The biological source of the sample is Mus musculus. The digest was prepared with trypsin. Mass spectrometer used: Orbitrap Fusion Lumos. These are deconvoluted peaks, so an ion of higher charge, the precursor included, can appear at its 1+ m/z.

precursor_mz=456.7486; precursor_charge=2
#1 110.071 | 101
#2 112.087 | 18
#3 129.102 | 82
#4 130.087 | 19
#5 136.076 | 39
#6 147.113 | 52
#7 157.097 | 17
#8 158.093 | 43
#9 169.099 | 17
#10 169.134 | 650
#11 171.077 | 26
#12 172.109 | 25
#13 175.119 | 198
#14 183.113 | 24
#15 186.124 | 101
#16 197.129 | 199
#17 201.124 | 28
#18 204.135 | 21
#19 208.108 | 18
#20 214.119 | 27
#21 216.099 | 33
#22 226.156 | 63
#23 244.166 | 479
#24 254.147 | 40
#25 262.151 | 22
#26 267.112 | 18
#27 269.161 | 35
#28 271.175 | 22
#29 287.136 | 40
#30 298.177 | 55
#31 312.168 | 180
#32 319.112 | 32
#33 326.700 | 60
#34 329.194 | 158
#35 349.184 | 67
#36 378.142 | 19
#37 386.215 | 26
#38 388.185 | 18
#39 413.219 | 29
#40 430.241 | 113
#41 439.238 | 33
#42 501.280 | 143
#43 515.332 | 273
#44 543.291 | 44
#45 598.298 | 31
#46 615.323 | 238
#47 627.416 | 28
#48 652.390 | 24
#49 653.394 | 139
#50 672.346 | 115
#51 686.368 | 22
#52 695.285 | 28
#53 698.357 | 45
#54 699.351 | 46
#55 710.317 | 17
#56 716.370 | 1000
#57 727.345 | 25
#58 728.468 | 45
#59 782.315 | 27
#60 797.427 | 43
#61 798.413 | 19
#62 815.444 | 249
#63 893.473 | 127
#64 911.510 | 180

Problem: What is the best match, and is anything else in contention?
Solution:
1. PVTNATPGR: 99%

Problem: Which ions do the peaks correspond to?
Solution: 112.09 (immonium R-NH3), 158.09 (y1-NH3), 169.13 (a2), 175.12 (y1), 183.11 (int VT-H2O), 197.13 (b2), 201.12 (int VT), 216.10 (int TN), 287.14 (int TNA), 298.18 (b3), 312.17 (y3-NH3), 329.19 (y3), 388.19 (int TNAT), 413.22 (y4-NH3), 430.24 (y4), 501.28 (y5), 598.30 (y6-NH3), 615.32 (y6), 698.36 (y7-H2O), 699.35 (y7-NH3), 716.37 (y7), 797.43 (y8-H2O), 798.41 (y8-NH3), 815.44 (y8)

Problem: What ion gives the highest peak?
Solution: The signal at m/z 716.370 is annotated y7: the last 7 residues (TNATPGR), charge 1+.

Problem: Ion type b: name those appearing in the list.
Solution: b2 and b3.